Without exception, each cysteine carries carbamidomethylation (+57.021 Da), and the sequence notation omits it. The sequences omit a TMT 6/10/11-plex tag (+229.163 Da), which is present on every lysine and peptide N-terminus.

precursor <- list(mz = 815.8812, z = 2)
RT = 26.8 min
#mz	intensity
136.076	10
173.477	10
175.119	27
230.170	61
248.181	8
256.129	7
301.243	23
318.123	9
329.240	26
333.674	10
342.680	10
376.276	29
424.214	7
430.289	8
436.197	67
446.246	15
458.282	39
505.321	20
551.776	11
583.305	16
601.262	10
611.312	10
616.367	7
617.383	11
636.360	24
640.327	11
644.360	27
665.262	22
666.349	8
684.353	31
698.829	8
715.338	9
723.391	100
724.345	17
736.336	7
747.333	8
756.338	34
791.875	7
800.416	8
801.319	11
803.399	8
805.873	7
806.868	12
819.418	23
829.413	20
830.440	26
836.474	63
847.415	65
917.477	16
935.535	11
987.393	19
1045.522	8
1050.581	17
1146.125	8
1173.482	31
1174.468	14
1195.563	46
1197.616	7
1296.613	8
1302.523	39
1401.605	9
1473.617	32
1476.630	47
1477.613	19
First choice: VEWWSYDTCR
Confidence: 99%
Modifications: only the fixed ones; Monoisotopic mass: 1629.7449 Da; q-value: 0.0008; Protein match: Pherophorin domain-containing protein (CHLRE_17g696500v5, A8IQY5); Neutral mass: 1629.748 Da
Annotation:
  436.20 y3
  230.17 cleaved tag
  1195.56 b7
  1302.52 y9
  458.28 b2
  1173.48 y8
  644.36 b3
  175.12 y1
  329.24 b1
  830.44 b4
  301.24 a1
  987.39 y7
  917.48 b5
  801.32 y6
  136.08 Y immonium
  318.12 y2-NH3
  430.29 a2
  1296.61 b8
  616.37 a3

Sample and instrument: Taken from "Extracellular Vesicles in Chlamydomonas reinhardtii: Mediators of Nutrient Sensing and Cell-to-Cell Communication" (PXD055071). In terms of species, the sample is from Chlamydomonas reinhardtii. The sample: material: extracellular vesicles from culture medium. Cleavage enzyme: trypsin. How were the spectra acquired? On Orbitrap Fusion, using HCD.